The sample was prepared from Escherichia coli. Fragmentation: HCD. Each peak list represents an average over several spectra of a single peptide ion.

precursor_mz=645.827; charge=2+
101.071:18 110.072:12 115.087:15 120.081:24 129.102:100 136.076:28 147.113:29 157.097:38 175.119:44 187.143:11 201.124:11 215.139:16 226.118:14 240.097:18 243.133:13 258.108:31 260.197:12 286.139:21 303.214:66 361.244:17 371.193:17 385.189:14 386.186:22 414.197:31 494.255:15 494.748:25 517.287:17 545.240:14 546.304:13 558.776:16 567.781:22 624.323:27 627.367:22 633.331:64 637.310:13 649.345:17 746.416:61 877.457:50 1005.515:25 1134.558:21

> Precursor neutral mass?
1289.639 Da, the result of (m/z minus 1.00728) times 2.

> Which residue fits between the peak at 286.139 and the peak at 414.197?
Subtraction gives 128.058, which matches the residue mass of glutamine (Q) (128.059).

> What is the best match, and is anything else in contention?
[Carbamyl]-IEQMLSQDKR
How sure: 0.99

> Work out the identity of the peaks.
{"imm(Q)": 101.071, "a1": 129.102, "b1": 157.097, "y1": 175.119, "internal LS": 201.124, "internal EQ-H2O": 240.097, "internal EQ": 258.108, "b2": 286.139, "y2": 303.214, "b3": 414.197, "y8-H2O++": 494.255, "y8-NH3++": 494.748, "b4": 545.240, "y4": 546.304, "b9++": 558.776, "y9++": 567.781, "y5": 633.331, "precursor-NH3++": 637.310, "y6": 746.416, "y7": 877.457, "y8": 1005.515, "y9": 1134.558}

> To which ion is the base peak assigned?
For m/z 129.102, the assignment is a1: the first residue (I), charge 1+, minus CO.

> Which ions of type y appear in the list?
y1, y2, y4, y5, y6, y7, y8 and y9.